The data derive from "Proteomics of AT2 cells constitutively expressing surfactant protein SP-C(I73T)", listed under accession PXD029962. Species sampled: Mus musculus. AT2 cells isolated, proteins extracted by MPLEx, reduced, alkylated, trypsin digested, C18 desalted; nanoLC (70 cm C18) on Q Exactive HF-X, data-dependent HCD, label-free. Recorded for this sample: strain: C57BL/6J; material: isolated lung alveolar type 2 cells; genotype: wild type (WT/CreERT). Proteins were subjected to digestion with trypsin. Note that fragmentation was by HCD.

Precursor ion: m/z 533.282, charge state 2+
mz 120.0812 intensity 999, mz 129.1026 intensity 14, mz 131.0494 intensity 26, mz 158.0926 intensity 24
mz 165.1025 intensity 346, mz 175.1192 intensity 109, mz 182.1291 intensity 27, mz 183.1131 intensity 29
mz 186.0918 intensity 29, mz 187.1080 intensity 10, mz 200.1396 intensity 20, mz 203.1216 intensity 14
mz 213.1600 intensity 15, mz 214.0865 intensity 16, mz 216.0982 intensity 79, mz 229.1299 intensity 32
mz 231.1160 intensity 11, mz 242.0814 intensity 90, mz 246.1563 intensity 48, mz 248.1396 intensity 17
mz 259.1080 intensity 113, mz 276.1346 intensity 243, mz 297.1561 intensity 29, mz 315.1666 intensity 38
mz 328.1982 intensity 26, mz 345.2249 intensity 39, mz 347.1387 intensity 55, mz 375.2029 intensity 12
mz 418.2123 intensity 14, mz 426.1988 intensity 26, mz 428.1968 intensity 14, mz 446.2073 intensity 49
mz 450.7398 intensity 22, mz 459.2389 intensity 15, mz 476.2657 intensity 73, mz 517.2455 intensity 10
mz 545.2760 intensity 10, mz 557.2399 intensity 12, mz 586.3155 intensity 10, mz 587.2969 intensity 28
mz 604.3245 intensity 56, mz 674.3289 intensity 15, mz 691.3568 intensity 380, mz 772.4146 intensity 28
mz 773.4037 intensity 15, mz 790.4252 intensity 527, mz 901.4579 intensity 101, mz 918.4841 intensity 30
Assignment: FQVSQMVAR, 99%
Modifications: none
Elemental formula: C46H76N14O13S
From protein: Carbonyl reductase [NADPH] 2 (Cbr2, P08074)
Residues: 112-120
Species: Mus musculus
Measured neutral mass: 1064.549 Da
Peptide ends: one end was not made by the enzyme
Residues the ladder does not order: none
Fragment ions:
F immonium 120.0812
y1-NH3 158.0926
y1 175.1192
VS internal 187.1080
MV-CO internal 203.1216
SQ internal 216.0982
y2-NH3 229.1299
MV internal 231.1160
y2 246.1563
a2 248.1396
b2-NH3 259.1080
b2 276.1346
QVS-H2O internal 297.1561
QVS internal 315.1666
y3-NH3 328.1982
y3 345.2249
SQM internal 347.1387
b3 375.2029
VSQM internal 446.2073
y8-H2O^2+ 450.7398
y4-NH3 459.2389
y4 476.2657
y5-NH3 587.2969
y5 604.3245
y6-NH3 674.3289
y6 691.3568
y7-H2O 772.4146
y7-NH3 773.4037
y7 790.4252
y8-NH3 901.4579
y8 918.4841